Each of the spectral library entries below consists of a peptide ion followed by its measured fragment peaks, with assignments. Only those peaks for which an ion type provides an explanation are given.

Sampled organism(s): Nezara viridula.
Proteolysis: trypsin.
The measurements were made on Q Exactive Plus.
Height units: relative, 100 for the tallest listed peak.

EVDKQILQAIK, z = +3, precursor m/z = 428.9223
```text
add_peak(101.071, 33) (imm(Q))
add_peak(102.055, 14) (a1)
add_peak(129.102, 100) (y1-H2O)
add_peak(130.086, 41) (y1-NH3)
add_peak(147.113, 87) (y1)
add_peak(200.103, 17) (QA internal)
add_peak(201.123, 39) (a2)
add_peak(211.107, 18) (b2-H2O)
add_peak(242.149, 28) (QI internal)
add_peak(244.129, 31) (DK internal)
add_peak(260.196, 37) (y2)
add_peak(286.691, 6) (y5++)
add_peak(313.186, 62) (LQA internal)
add_peak(326.134, 13) (b3-H2O)
add_peak(331.233, 58) (y3)
add_peak(372.185, 8) (DKQ internal)
add_peak(441.283, 41) (y4-H2O)
add_peak(442.265, 87) (y4-NH3)
add_peak(454.229, 48) (b4-H2O)
add_peak(459.292, 82) (y4)
add_peak(471.255, 23) (VDKQ internal)
add_peak(485.270, 8) (DKQI internal)
add_peak(520.310, 8) (y9-NH3++)
add_peak(528.824, 12) (y9++)
add_peak(572.376, 85) (y5)
add_peak(582.287, 81) (b5-H2O)
add_peak(600.298, 8) (b5)
add_peak(685.462, 19) (y6)
add_peak(695.370, 74) (b6-H2O)
add_peak(713.381, 9) (b6)
add_peak(796.488, 6) (y7-NH3)
add_peak(808.452, 6) (b7-H2O)
add_peak(813.519, 16) (y7)
```
Probability: 99%

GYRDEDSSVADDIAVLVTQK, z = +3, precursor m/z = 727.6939
```text
add_peak(171.112, 5) (VA internal)
add_peak(187.071, 5) (AD internal)
add_peak(201.123, 10) (VT internal)
add_peak(213.160, 6) (VL internal)
add_peak(230.113, 25) (TQ internal)
add_peak(257.160, 6) (y2-H2O)
add_peak(258.144, 10) (y2-NH3)
add_peak(275.171, 10) (y2)
add_peak(284.197, 9) (IAV internal)
add_peak(302.097, 22) (ADD internal)
add_peak(376.219, 54) (y3)
add_peak(401.166, 6) (VADD internal)
add_peak(415.182, 8) (ADDI internal)
add_peak(446.675, 9) (b8-H2O++)
add_peak(457.279, 7) (y4-H2O)
add_peak(475.287, 40) (y4)
add_peak(496.207, 11) (b9-H2O++)
add_peak(505.216, 6) (b9++)
add_peak(540.733, 6) (b10++)
add_peak(588.372, 49) (y5)
add_peak(621.260, 5) (b5)
add_peak(655.760, 20) (b12++)
add_peak(687.439, 51) (y6)
add_peak(703.294, 5) (b13-H2O++)
add_peak(712.303, 8) (b13++)
add_peak(736.288, 20) (b6)
add_peak(738.814, 5) (b14-H2O++)
add_peak(747.818, 5) (b14++)
add_peak(758.476, 100) (y7)
add_peak(823.322, 10) (b7)
add_peak(871.561, 13) (y8)
add_peak(882.357, 4) (a8)
add_peak(892.342, 42) (b8-H2O)
add_peak(910.352, 47) (b8)
add_peak(986.587, 12) (y9)
add_peak(991.416, 5) (b9-H2O)
add_peak(1009.420, 41) (b9)
add_peak(1080.460, 14) (b10)
add_peak(1101.611, 24) (y10)
add_peak(1172.653, 19) (y11)
add_peak(1195.486, 8) (b11)
add_peak(1310.512, 61) (b12)
```
Probability: 99%

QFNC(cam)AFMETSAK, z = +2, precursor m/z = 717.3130
```text
add_peak(101.071, 8) (a1)
add_peak(120.081, 17) (imm(F))
add_peak(129.102, 31) (y1-H2O)
add_peak(130.086, 12) (y1-NH3)
add_peak(133.043, 9) (imm(C(cam)))
add_peak(147.113, 24) (y1)
add_peak(218.149, 15) (y2)
add_peak(248.139, 47) (a2)
add_peak(258.123, 13) (b2-H2O)
add_peak(259.106, 19) (b2-NH3)
add_peak(275.080, 11) (NC(cam) internal)
add_peak(276.133, 16) (b2)
add_peak(305.181, 23) (y3)
add_peak(346.117, 6) (NC(cam)A internal)
add_peak(362.137, 3) (MET internal)
add_peak(372.166, 8) (b3-H2O)
add_peak(373.150, 33) (b3-NH3)
add_peak(390.175, 26) (b3)
add_peak(406.229, 37) (y4)
add_peak(517.257, 7) (y5-H2O)
add_peak(522.731, 3) (y9++)
add_peak(533.180, 19) (b4-NH3)
add_peak(535.271, 31) (y5)
add_peak(603.234, 3) (b5-H2O)
add_peak(604.214, 10) (b5-NH3)
add_peak(666.310, 51) (y6)
add_peak(708.306, 100) (precursor-H2O++)
add_peak(750.302, 13) (b6-H2O)
add_peak(795.368, 3) (y7-H2O)
add_peak(813.379, 86) (y7)
add_peak(881.339, 8) (b7-H2O)
add_peak(884.416, 56) (y8)
add_peak(1010.375, 8) (b8-H2O)
add_peak(1044.445, 32) (y9)
add_peak(1141.468, 6) (y10-NH3)
add_peak(1158.493, 49) (y10)
add_peak(1305.545, 6) (y11)
```
Probability: 99%